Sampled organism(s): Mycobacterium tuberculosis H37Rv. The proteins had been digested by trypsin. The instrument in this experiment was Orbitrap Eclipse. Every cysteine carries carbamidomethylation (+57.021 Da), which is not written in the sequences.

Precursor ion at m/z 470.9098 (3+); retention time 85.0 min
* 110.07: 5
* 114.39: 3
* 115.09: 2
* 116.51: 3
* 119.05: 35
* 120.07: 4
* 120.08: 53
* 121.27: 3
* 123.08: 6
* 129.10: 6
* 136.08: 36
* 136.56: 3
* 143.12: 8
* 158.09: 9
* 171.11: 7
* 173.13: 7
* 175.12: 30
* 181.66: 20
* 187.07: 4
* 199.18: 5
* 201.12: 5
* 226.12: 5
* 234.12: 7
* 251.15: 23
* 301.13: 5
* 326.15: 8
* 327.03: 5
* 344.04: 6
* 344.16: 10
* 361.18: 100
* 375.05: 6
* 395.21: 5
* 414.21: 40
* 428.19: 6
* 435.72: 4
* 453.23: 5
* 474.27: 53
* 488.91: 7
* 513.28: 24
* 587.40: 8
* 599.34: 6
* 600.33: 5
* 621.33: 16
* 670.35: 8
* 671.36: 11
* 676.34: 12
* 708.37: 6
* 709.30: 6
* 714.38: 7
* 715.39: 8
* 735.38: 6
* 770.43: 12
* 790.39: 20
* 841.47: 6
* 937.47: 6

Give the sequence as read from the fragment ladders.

With m/z 470.9098 and charge 3+, the precursor has a neutral mass of 1409.708 Da.

y series (read from the C-terminus; start 19.018, water plus a proton):
y1 175.12: +156.10 = R
y 361.18: +186.06 = perhaps W, or A + D, or E + G (order unknown)
y 474.27: +113.09 = L/I
y 621.33: +147.06 = F
y 735.38: +114.05 = N
Intact peptide (MH+) less the final y ion: 675.33 = a stretch of undetermined residues

Beginning at a proton (1.007), read the b ions from the N-terminus:
b2 251.15: +250.14 = perhaps H + L/I (order unknown)
b3 414.21: +163.06 = Y
b4 513.28: +99.07 = V
b5 676.34: +163.06 = Y
b6 790.39: +114.05 = N

These steps get as far as <250.14>YVYNFL<186.06>R, leaving the gaps open. L stands for leucine or isoleucine, which have the same mass.

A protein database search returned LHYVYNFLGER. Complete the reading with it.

Gap 250.14 -> LH (250.143)
Gap 186.06 -> GE (186.064)
The whole peptide comes to 1409.709 Da, against 1409.708 measured.

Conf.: 99%
Marked peaks: 175.12 (y1) | 361.18 (y3) | 474.27 (y4) | 621.33 (y5) | 735.38 (y6) | 251.15 (b2) | 414.21 (b3) | 513.28 (b4) | 676.34 (b5) | 790.39 (b6) | 158.09 (y1-NH3) | 344.16 (y3-NH3) | 143.12 (int LG-CO) | 171.11 (int LG) | 187.07 (int GE) | 301.13 (int HY) | 110.07 (imm(H)) | 120.08 (imm(F)) | 136.08 (imm(Y))